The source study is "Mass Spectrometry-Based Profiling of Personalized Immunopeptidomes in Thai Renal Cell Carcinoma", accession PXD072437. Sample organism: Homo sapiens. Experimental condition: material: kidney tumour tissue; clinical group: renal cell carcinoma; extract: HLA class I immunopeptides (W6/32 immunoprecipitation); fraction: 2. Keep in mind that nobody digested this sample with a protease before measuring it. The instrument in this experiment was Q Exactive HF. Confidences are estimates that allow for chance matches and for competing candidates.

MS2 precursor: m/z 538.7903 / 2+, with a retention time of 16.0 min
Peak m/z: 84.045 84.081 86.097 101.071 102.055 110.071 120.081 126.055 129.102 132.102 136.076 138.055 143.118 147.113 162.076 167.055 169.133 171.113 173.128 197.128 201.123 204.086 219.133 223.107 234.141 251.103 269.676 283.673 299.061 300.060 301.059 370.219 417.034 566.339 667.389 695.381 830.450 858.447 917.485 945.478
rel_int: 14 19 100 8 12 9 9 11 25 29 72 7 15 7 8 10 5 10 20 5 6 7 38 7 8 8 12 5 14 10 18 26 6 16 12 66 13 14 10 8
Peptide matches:
1) RVNPVEYSI, 99%
Modified residues: none; Elemental formula: C48H77N13O15; Calculated mass: 1075.5662 Da; Share of listed intensity explained: 68%; Bonds covered: 6 of 8; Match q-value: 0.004; Source protein: Sphingomyelin phosphodiesterase 4 (SMPD4, Q9NXE4); Position in protein: 113-121
Peak labels: immonium E-18 = 84.045; immonium L/I = 86.097; immonium E = 102.055; y1 = 132.102; immonium Y = 136.076; int(PV-28) = 169.133; int(PV) = 197.128; y2-18 = 201.123; y2 = 219.133; int(YS-28) = 223.107; b4(2+) = 234.141; int(YS) = 251.103; b5(2+) = 283.673; b3 = 370.219; b5 = 566.339; a6 = 667.389; b6 = 695.381; a7 = 830.450; b7 = 858.447; a8 = 917.485; b8 = 945.478